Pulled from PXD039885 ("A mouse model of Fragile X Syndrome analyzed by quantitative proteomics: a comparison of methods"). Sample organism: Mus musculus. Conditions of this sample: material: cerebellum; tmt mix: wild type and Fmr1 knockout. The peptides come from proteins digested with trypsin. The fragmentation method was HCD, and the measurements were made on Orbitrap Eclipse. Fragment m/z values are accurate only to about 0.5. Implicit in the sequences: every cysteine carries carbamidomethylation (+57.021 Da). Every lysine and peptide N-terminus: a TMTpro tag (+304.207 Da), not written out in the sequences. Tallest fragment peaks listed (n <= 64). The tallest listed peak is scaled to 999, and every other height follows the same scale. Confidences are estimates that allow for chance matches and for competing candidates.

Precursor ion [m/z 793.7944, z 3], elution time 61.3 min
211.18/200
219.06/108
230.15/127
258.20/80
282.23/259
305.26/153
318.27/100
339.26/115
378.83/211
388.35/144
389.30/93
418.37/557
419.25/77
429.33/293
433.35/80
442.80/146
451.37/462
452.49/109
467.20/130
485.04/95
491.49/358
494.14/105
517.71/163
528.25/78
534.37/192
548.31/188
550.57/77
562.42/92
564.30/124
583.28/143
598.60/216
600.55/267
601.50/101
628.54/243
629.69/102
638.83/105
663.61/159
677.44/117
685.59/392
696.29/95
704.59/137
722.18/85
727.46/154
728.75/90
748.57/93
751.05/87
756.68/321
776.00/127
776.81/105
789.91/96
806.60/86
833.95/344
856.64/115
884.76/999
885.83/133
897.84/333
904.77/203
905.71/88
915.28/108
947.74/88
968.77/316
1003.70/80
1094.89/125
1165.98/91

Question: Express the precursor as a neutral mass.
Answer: 2378.361 Da, where the mass equals 3 times (m/z − 1.00728).

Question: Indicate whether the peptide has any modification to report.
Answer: Yes (oxidation on M10 and oxidation on M16).

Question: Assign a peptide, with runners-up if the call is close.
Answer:
  LPIGAQPLAM(+15.99)VAGLEM(+15.99)K (firm, 99%)

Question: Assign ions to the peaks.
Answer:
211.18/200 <?>
219.06/108 <?>
230.15/127 <?>
258.20/80 <?>
282.23/259 <?>
305.26/153 <?>
318.27/100 <?>
339.26/115 <?>
378.83/211 <?>
388.35/144 <?>
389.30/93 <?>
418.37/557 <b1>
419.25/77 <b1 iso1>
429.33/293 <?>
433.35/80 <?>
442.80/146 <?>
451.37/462 <y1>
452.49/109 <y1 iso1>
467.20/130 <?>
485.04/95 <y6++>
491.49/358 <b7++>
494.14/105 <?>
517.71/163 <?>
528.25/78 <?>
534.37/192 <?>
548.31/188 <b8++>
550.57/77 <?>
562.42/92 <?>
564.30/124 <?>
583.28/143 <?>
598.60/216 <y2>
600.55/267 <a3>
601.50/101 <?>
628.54/243 <b3>
629.69/102 <b3 iso1>
638.83/105 <?>
663.61/159 <?>
677.44/117 <?>
685.59/392 <b4>
696.29/95 <?>
704.59/137 <?>
722.18/85 <?>
727.46/154 <y3>
728.75/90 <?>
748.57/93 <y11++>
751.05/87 <?>
756.68/321 <b5>
776.00/127 <?>
776.81/105 <?>
789.91/96 <?>
806.60/86 <?>
833.95/344 <?>
856.64/115 <?>
884.76/999 <b6>
885.83/133 <b6 iso1>
897.84/333 <y5>
904.77/203 <?>
905.71/88 <?>
915.28/108 <?>
947.74/88 <?>
968.77/316 <y6>
1003.70/80 <?>
1094.89/125 <b8>
1165.98/91 <b9>